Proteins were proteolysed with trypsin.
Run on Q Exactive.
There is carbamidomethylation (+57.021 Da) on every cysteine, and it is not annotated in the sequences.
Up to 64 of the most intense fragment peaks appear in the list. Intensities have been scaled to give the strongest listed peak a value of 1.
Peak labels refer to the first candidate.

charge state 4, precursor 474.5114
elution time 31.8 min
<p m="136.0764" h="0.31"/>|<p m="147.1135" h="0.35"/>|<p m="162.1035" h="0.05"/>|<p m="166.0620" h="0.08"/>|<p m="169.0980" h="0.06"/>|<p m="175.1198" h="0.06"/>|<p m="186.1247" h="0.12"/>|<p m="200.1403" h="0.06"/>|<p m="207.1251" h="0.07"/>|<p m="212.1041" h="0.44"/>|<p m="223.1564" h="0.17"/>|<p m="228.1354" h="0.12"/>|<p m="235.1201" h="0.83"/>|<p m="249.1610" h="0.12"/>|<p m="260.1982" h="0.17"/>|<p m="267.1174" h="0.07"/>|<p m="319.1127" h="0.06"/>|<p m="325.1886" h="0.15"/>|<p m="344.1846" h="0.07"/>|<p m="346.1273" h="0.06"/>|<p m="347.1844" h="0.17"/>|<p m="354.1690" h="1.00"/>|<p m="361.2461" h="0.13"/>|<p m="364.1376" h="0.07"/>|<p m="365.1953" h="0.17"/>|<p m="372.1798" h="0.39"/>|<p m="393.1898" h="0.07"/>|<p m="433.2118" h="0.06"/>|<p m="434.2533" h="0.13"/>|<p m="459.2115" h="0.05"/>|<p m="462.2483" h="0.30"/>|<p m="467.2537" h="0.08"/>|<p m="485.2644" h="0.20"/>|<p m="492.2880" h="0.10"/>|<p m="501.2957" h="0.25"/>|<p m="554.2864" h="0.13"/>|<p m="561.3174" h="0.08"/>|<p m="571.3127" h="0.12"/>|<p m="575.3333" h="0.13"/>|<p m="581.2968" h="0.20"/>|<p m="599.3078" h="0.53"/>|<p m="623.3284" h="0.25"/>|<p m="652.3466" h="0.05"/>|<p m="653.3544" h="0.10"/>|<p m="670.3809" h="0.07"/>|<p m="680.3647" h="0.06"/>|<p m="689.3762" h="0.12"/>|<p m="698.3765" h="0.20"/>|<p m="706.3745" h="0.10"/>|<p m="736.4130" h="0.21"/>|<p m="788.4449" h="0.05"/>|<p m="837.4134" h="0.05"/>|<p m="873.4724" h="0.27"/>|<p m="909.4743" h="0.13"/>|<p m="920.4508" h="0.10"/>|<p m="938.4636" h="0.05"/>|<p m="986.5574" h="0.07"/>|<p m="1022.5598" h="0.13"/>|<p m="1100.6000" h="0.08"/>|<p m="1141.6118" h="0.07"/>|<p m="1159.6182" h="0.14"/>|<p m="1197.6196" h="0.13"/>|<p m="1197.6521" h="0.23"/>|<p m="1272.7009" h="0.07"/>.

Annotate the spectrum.
y1 +K 147.1135 | y2 +L 260.1982 | y3 +T 361.2461 | y4 +M 492.2880 | y5 +M 623.3284 | y6 +I 736.4130 | y7 +H 873.4724 | y8 +L 986.5574 | y9 +N 1100.6000 | y10 +P 1197.6521 | b2 +HP 235.1201 | b3 +H 372.1798 | b4 +L 485.2644 | b5 +N 599.3078 | b6 +V 698.3765 | b8 +PN 909.4743 | b9 +L 1022.5598 | b10 +H 1159.6182 | b11 +I 1272.7009 | b3-H2O 354.1690 | b4-H2O 467.2537 | b5-H2O 581.2968 | b6-H2O 680.3647 | b10-H2O 1141.6118 | b10-H2O²⁺ 571.3127 | a2 207.1251 | a3 344.1846 | a6 670.3809 | internal LN-CO 200.1403 | internal PN 212.1041 | internal LN 228.1354 | internal PNL 325.1886 | internal MMT-H2O 346.1273 | internal MMT 364.1376 | internal HLN 365.1953 | internal PHLN 462.2483 | internal PHLNV 561.3174 | internal PNLHI 575.3333 | internal PNLHIM 706.3745

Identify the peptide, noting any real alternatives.
  HPHLNVPNLHIMMTLK: good

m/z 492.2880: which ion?
At m/z 492.2880 the ion is y4, which denotes the last 4 residues (MTLK), charge 1+.

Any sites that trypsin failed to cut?
It has none.